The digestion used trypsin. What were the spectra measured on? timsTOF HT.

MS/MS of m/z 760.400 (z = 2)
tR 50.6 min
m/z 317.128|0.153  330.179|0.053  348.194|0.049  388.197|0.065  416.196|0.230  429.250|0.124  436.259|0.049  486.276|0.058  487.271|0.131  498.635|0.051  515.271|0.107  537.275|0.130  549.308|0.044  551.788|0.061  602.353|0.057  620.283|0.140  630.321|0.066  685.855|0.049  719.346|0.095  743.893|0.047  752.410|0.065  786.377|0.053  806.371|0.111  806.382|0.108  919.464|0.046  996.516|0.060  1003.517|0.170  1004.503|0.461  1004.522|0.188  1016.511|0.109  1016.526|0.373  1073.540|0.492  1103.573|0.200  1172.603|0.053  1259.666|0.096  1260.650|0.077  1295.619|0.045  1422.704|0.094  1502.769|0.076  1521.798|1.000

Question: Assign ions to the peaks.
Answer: y11 = 1073.540; y10 = 1016.526; y6 = 620.283; y11++ = 537.275; b4-H2O = 429.250; y8 = 806.382; y13 = 1259.666; y7 = 719.346; y13++ = 630.321; b5-H2O = 486.276; b3-H2O = 330.179; y12 = 1172.603; b3 = 348.194; y9 = 919.464

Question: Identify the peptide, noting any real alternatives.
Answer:
1) FISVGPLSVMAQ[Deamidated]GGR	90%

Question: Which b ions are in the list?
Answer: b3.

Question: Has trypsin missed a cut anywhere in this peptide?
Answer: No missed cleavages.

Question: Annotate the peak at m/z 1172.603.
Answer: m/z 1172.603 = y12; the last 12 residues (VGPLSVMAQGGR), charge 1+.